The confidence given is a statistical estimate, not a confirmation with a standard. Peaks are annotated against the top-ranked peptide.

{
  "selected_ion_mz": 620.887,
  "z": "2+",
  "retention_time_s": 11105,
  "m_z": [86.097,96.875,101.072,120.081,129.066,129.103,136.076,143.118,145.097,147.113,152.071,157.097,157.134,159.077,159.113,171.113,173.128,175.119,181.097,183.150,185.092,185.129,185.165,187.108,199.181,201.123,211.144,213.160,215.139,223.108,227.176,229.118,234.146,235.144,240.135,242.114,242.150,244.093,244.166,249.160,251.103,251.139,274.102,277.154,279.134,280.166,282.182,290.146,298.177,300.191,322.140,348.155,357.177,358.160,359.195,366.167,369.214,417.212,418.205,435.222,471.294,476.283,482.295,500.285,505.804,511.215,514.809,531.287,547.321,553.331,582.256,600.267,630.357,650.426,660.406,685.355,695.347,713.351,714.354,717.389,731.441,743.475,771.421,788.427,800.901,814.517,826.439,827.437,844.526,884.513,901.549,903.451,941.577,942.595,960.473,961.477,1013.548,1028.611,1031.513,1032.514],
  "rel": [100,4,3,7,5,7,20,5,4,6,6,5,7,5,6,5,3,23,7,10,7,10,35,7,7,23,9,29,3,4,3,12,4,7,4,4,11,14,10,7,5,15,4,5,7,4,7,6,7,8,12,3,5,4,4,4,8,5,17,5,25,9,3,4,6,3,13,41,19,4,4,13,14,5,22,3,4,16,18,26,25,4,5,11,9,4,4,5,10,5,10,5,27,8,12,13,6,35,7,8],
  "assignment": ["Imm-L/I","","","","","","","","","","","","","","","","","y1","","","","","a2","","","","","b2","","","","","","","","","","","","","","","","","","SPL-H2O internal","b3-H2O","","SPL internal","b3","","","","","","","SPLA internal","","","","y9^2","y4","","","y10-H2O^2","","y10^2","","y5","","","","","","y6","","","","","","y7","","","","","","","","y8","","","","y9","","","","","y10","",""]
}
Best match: LVSPLALATLSR (99%)
Modifications: none
Formula: C56H101N15O16
Calculated mass: 1239.7551 Da
Share of listed intensity explained: 39%
Bonds covered: 8 of 11
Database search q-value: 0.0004
Order not shown by the fragments: L1-V2, T9-S11

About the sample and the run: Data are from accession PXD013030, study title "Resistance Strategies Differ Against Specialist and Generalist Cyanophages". Experimental condition: organism: Synechococcus; treatment: cyanophage infection. Digestion of the proteins employed trypsin. The instrument was Q Exactive, and the fragmentation method was HCD.